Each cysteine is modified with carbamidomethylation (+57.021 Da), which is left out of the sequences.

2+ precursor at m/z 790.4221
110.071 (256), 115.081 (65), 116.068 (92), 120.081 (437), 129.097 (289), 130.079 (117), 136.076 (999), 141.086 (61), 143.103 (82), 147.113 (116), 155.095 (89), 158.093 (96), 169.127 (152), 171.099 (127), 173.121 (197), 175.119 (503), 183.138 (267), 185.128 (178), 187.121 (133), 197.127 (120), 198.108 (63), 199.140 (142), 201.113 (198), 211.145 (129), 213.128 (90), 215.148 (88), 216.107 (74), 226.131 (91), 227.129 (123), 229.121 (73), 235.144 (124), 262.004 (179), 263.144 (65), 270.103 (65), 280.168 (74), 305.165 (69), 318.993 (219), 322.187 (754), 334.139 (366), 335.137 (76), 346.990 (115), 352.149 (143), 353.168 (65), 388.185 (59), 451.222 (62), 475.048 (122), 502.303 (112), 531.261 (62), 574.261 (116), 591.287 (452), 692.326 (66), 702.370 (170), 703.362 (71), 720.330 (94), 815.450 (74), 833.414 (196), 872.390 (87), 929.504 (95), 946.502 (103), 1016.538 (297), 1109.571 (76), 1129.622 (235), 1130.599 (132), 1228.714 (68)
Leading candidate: STYVLSNLAEVVER (confidence 0.99)
Calculated mass: 1578.8253 Da
Intensity explained: 30%
Bond coverage: 8 of 13
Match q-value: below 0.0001
Protein match: F-box only protein 22 (Fbxo22, Q78JE5)
Position in protein: 18-31
Organism: Mus musculus
Observed mass: 1578.830 Da
Order taken from the database: S1-Y3, A9-E10, V11-E13
Peak identities: [(136.076, "imm. Y"), (158.093, "y1-NH3"), (175.119, "y1"), (334.139, "b3-H2O"), (352.149, "b3"), (451.222, "b4"), (502.303, "y4"), (702.370, "y6"), (815.450, "y7"), (929.504, "y8"), (1016.538, "y9"), (1129.622, "y10")]

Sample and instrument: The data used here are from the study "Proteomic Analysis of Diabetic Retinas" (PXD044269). Derived from Mus musculus. The study asks how diabetes changes the retinal proteome and O-glycoproteome in mice. Retinas from streptozotocin-induced diabetic and vehicle-treated control mice were taken 12 weeks after injection and analysed by global GeLC-MS/MS proteomics, with a separate O-glycan enriched workflow. Sample conditions: strain: C57BL/6J; material: retina; extract: global proteome (no glycan enrichment). Enzyme used for proteolysis: trypsin. MS instrument: LTQ Orbitrap Velos.